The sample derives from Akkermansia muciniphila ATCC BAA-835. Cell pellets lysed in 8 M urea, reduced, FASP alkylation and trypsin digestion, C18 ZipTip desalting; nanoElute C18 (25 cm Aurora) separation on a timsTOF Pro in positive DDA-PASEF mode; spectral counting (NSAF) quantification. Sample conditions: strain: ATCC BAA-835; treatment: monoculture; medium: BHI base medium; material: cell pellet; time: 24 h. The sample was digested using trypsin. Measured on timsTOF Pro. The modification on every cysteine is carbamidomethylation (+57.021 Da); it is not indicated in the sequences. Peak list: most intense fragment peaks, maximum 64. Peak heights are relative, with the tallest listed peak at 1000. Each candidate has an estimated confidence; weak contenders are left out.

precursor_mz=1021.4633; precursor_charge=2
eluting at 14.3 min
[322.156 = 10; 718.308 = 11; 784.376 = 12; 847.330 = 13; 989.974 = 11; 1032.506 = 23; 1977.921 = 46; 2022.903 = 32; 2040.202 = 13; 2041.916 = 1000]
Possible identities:
* N(+0.98)MIDKDEYPQTAAIEM(+15.99)R (favoured)
Observed mass: 2040.912 Da
Fragment ions: 2041.916 precursor, 1032.506 y9, 784.376 y13 2+, 718.308 b6, 322.156 y2